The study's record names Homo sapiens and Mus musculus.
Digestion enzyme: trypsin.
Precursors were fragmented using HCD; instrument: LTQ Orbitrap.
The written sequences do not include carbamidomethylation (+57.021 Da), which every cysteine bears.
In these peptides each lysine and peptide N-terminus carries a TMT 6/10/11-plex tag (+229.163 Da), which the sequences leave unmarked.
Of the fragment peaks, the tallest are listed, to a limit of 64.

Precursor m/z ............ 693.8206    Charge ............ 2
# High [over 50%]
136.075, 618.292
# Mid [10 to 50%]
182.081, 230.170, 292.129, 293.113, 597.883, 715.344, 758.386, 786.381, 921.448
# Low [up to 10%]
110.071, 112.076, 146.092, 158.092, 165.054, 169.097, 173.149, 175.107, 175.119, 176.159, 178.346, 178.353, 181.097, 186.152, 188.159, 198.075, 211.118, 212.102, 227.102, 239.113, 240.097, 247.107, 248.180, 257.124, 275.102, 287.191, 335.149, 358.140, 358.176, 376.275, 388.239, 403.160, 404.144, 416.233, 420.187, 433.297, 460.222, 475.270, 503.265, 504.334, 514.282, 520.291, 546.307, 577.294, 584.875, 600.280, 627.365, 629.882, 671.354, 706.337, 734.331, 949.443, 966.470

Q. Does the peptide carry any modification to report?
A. No reportable modification.

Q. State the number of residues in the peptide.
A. It contains 10 residues.

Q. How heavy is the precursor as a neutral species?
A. 1385.627 Da. Working: subtract the proton mass 1.00728 from the m/z, then multiply by 2.

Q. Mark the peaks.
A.
y1 182.081
b1 287.191
b2 416.233
b3 503.265
b4 618.292
b5 715.344
b6 786.381
b7 949.443
y2-H2O 292.129
y2-NH3 293.113
y3-H2O 420.187
b4-H2O 600.280
a2 388.239
a3 475.270
a6 758.386
a7 921.448
int PA 169.097
int QQ 257.124
immonium Y 136.075
whole tag 230.170

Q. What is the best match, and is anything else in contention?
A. GESDPAYQQY, 0.99

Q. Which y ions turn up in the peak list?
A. y1.

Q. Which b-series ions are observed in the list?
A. b1, b2, b3, b4, b5, b6 and b7.